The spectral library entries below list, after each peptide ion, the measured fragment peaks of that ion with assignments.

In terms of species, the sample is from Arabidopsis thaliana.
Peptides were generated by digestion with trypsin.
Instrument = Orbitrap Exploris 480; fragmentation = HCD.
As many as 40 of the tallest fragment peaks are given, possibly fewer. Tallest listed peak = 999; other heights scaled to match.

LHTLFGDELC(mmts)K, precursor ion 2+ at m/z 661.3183
251.151(999) b_2+
1071.488(559) y_9+
166.062(329)
234.124(275)
595.772(258) y_10-H2O++
857.355(257) y_7+
970.440(246) y_8+
223.156(236) a_2+
296.110(230) y_2+
352.199(184) b_3+
147.113(173) y_1+
710.287(163) y_6+
129.103(135) y_1-H2O+
604.777(133) y_10++
239.114(126) int HT
538.237(119) y_4+
652.313(105) precursor-H2O++
334.188(100) b_3-H2O+
409.195(100) y_3+
895.435(98) b_8-H2O+
130.087(91) y_1-NH3+
913.444(88) b_8+
1053.477(84) y_9-H2O+
178.134(80)
227.296(62)
122.010(61)
645.290(59)
143.118(57)
302.099(55) int GDE
136.076(52)
290.162(50)
663.301(47)
120.081(45) imm(F)
449.167(44) int FGDE
215.140(41) int TL
534.258(41)
562.252(40)
1092.534(39)
758.373(39)
1008.519(38) b_9-H2O+
Confidence: 99%

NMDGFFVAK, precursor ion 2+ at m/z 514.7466
170.093(999)
136.076(818)
783.405(642) y_7+
147.113(599) y_1+
409.209(537)
120.081(533) imm(F)
218.096(479) a_2+
262.140(462)
185.056(460)
235.120(444)
668.378(431) y_6+
218.150(397) y_2+
129.103(395) y_1-H2O+
320.125(395) int DGF
130.087(325) y_1-NH3+
508.278(265)
227.296(256)
203.067(246)
464.288(228) y_4+
317.219(226) y_3+
153.066(225)
467.193(207) int DGFF
536.211(193)
924.432(192)
685.208(179)
455.154(159)
609.325(154)
327.065(147)
352.166(146) int GFF
229.065(144) b_2-NH3+
173.129(141)
306.157(131)
696.356(131)
461.150(117)
246.091(115) b_2+
201.070(110)
231.062(105)
209.104(97)
159.059(95)
648.374(93)
Confidence: 99%

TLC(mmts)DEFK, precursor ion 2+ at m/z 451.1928
187.145(999) a_2+
687.249(483) y_5+
294.182(205) y_2+
394.075(192) int C(mmts)DE
265.032(101) int C(mmts)D
215.140(100) b_2+
147.113(95) y_1+
800.334(77) y_6+
129.103(74) y_1-H2O+
405.214(70) y_3-H2O+
423.225(58) y_3+
538.252(55) y_4+
143.118(49)
120.081(40) imm(F)
130.087(39) y_1-NH3+
142.123(28)
169.134(27)
276.171(25) y_2-H2O+
245.077(24) int DE
541.143(19) int C(mmts)DEF
237.037(16) int C(mmts)D-CO
366.080(15)
513.148(15)
227.299(13)
669.238(12) y_5-H2O+
378.116(11) int LC(mmts)D
235.094(11)
Confidence: 99%